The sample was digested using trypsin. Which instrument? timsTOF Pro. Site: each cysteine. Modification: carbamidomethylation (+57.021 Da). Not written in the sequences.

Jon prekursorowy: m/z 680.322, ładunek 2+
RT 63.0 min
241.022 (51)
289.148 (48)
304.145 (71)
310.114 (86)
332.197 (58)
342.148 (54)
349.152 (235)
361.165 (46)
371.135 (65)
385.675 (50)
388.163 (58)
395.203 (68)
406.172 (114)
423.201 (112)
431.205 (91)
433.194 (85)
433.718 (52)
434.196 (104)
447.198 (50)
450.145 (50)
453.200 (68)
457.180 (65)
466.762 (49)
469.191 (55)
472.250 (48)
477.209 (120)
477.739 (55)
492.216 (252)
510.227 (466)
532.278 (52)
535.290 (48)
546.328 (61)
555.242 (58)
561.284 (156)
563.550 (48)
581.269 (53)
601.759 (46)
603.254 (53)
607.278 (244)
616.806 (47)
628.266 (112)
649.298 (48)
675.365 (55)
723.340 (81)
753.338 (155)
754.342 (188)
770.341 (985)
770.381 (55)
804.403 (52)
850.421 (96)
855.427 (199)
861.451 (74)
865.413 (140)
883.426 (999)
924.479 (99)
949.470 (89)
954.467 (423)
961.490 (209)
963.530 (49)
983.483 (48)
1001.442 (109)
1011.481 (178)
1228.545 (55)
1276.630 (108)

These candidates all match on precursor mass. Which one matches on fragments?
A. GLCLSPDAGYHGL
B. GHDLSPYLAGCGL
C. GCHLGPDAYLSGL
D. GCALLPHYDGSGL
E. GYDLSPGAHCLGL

The answer is B, GHDLSPYLAGCGL.

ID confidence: firm
Fragment matches:
883.426 → b8
770.341 → b7
510.227 → b5
954.467 → b9
492.216 → b5-H2O
607.278 → b6
349.152 → y3
855.427 → a8
1011.481 → b10
865.413 → b8-H2O
477.209 → y5
406.172 → y4
423.201 → b4
850.421 → y8
310.114 → b3
304.145 → b6²⁺
395.203 → a4
388.163 → y4-H2O
477.739 → b9²⁺
1228.545 → b12
385.675 → b7²⁺
983.483 → a10